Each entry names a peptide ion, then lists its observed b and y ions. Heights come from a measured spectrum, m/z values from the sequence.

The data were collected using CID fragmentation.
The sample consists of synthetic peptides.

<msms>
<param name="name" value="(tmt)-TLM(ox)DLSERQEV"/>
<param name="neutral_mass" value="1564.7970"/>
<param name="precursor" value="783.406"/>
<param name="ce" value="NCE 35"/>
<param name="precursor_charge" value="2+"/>
<mzs>331.218 444.302 531.289 591.337 596.316 660.331 706.364 724.866 747.363 819.448 860.447 906.480 975.474 1035.523 1122.510 1191.624 1235.594</mzs>
<intensities>60 70 180 20 160 120 570 590 60 70 1000 40 70 150 50 10 50</intensities>
<assignment>"b1" "b2" "y4" "b3" "b8^2" "y5" "b4" "b10^2" "y6" "b5" "y7" "b6" "y8" "b7" "y9" "b8" "y10"</assignment>
</msms>

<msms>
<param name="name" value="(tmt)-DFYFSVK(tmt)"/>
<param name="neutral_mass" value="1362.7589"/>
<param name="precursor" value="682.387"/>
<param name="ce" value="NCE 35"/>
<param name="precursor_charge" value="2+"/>
<mzs>345.197 376.276 475.344 492.266 562.376 655.329 709.445 802.397 872.508 889.429 988.498 1019.576</mzs>
<intensities>820 800 340 610 840 860 930 590 890 470 370 1000</intensities>
<assignment>"b1" "y1" "y2" "b2" "y3" "b3" "y4" "b4" "y5" "b5" "b6" "y6"</assignment>
</msms>

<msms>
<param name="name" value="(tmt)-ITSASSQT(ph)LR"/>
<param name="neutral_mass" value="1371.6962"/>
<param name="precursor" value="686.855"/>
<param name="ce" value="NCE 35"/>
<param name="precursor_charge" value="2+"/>
<mzs>288.203 342.657 343.254 386.173 421.692 444.302 465.208 469.217 515.732 531.334 597.276 602.371 689.403 771.340 776.435 842.377 904.494 929.409 1030.456 1085.508 1198.592</mzs>
<intensities>1000 30 310 30 10 180 20 40 160 130 60 340 20 150 100 50 140 80 240 40 180</intensities>
<assignment>"y2" "y5^2" "b1" "y6^2" "y7^2" "b2" "y8^2" "y3" "y9^2" "b3" "y4" "b4" "b5" "y6" "b6" "y7" "b7" "y8" "y9" "b8" "b9"</assignment>
</msms>

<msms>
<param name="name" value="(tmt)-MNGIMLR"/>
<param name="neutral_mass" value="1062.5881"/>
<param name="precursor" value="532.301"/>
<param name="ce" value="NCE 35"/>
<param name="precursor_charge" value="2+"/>
<mzs>175.119 266.667 288.203 361.211 419.243 475.254 589.349 645.359 703.392 776.400 889.484</mzs>
<intensities>270 10 40 140 50 150 110 710 310 1000 500</intensities>
<assignment>"y1" "y4^2" "y2" "b1" "y3" "b2" "y5" "b4" "y6" "b5" "b6"</assignment>
</msms>

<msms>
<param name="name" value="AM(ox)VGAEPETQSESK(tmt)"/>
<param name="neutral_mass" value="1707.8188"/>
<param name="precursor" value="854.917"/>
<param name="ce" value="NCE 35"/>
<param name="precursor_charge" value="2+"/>
<mzs>318.148 375.170 376.276 446.207 463.308 567.796 575.249 592.350 632.317 672.302 679.382 696.346 745.880 801.345 807.441 819.398 902.392 908.489 1030.451 1037.531 1117.483 1134.584 1246.526 1263.627 1333.558 1334.664 1391.685 1490.754</mzs>
<intensities>20 20 60 70 100 90 370 60 20 10 190 20 510 70 170 40 20 90 30 20 60 1000 30 100 10 40 30 20</intensities>
<assignment>"b3" "b4" "y1" "b5" "y2" "y8^2" "b6" "y3" "y9^2" "b7" "y4" "y11^2" "y12^2" "b8" "y5" "y13^2" "b9" "y6" "b10" "y7" "b11" "y8" "b12" "y9" "b13" "y10" "y11" "y12"</assignment>
</msms>

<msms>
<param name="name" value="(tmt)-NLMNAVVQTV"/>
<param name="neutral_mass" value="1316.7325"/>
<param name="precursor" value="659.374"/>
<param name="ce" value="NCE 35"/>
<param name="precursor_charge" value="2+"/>
<mzs>219.134 344.213 347.193 446.261 457.297 545.329 588.338 616.366 702.381 730.409 773.418 861.450 872.486 971.555 974.534 1099.613</mzs>
<intensities>83 167 333 333 250 333 500 417 83 83 250 83 1000 1000 250 417</intensities>
<assignment>"y2" "b1" "y3" "y4" "b2" "y5" "b3" "y6" "b4" "y7" "b5" "y8" "b6" "b7" "y9" "b8"</assignment>
</msms>

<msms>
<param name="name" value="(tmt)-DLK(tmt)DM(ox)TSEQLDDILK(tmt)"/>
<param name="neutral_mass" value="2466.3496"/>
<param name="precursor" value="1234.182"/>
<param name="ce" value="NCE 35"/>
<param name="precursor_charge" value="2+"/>
<mzs>376.276 489.360 602.444 717.471 815.539 832.498 930.566 933.464 1062.087 1073.640 1202.683 1289.715 1537.798 1750.893 1865.920</mzs>
<intensities>20 10 50 60 20 10 90 10 40 10 1000 10 30 30 20</intensities>
<assignment>"y1" "y2" "y3" "y4" "b3" "y5" "b4" "b12^2" "y14^2" "y7" "y8" "y9" "y11" "b11" "b12"</assignment>
</msms>

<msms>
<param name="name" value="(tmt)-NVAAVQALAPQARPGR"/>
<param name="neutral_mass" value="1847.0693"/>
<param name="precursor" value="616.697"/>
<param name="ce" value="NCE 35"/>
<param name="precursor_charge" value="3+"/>
<mzs>175.119 243.151 278.669 329.193 342.699 344.213 391.225 426.744 443.282 483.286 485.294 514.319 518.804 556.331 585.356 632.368 667.886 684.424 703.405 752.939 760.449 781.443 808.975 812.483 837.486 852.480 883.520 965.564 996.604 1036.601 1067.641 1164.694</mzs>
<intensities>20 10 30 210 550 130 370 160 140 100 40 190 80 100 1000 30 120 350 300 240 440 570 30 170 360 150 260 40 100 20 130 10</intensities>
<assignment>"y1" "y4^2" "y5^2" "y3" "y6^2" "b1" "y7^2" "y8^2" "b2" "y9^2" "y4" "b3" "y10^2" "y5" "b4" "y12^2" "y13^2" "b5" "y14^2" "y15^2" "b13^2" "y7" "b14^2" "b6" "b15^2" "y8" "b7" "y9" "b8" "y10" "b9" "b10"</assignment>
</msms>